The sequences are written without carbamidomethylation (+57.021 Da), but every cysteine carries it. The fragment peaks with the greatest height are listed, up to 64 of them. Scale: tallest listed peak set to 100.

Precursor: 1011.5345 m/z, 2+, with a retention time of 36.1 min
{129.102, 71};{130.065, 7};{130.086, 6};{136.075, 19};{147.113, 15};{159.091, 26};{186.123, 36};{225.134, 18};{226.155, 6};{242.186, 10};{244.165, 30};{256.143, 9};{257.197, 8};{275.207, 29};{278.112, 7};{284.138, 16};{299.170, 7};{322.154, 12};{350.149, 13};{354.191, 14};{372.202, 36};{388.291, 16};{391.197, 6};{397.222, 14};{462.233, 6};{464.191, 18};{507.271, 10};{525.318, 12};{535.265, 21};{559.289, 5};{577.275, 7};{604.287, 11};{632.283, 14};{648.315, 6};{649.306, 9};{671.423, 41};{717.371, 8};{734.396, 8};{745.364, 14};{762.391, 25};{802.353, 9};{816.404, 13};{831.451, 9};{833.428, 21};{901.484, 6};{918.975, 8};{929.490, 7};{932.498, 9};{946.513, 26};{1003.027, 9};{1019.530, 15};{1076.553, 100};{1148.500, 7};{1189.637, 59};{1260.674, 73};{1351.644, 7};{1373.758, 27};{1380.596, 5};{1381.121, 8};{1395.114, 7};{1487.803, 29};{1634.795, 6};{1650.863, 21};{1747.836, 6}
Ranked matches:
  GKWYNLAIGSTCPWLKK [very strong]
Chemical formula: C95H144N24O23S; Precursor error: -0.6 ppm; Cleavages seen: 14 of 16; Source protein: Protein AMBP (AMBP, P02760); Species: Homo sapiens; Measured neutral mass: 2021.054 Da
Marked peaks:
y1-18: 129.102
y1-17: 130.086
immonium Y: 136.075
y1: 147.113
immonium W: 159.091
b2: 186.123
internal-LK: 242.186
internal-PW-28: 256.143
y2-18: 257.197
y2: 275.207
internal-YN: 278.112
internal-PW: 284.138
internal-NLA: 299.170
internal-WY-28: 322.154
internal-WY: 350.149
b3-18: 354.191
b3: 372.202
y3: 388.291
internal-YNL: 391.197
internal-PWL: 397.222
internal-YNLA: 462.233
internal-WYN: 464.191
a4: 507.271
internal-PWLK: 525.318
b4: 535.265
internal-WYNL: 577.275
b5-17: 632.283
b5: 649.306
y5: 671.423
a6: 734.396
b6-17: 745.364
b6: 762.391
b7-17: 816.404
y6: 831.451
b7: 833.428
y15^2+: 918.975
b8-17: 929.490
y7: 932.498
b8: 946.513
precursor-17^2+: 1003.027
y8: 1019.530
y9: 1076.553
y10: 1189.637
y11: 1260.674
b12: 1351.644
y12: 1373.758
y13: 1487.803
y14: 1650.863

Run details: Origin (species): Homo sapiens. Conditions of this sample: material: urine; clinical group: healthy; extract: protein fraction (ultrafiltration retentate, digested); fraction: fraction 7-9; method: LC-MS/MS, Q Exactive. Fragmentation was done with HCD.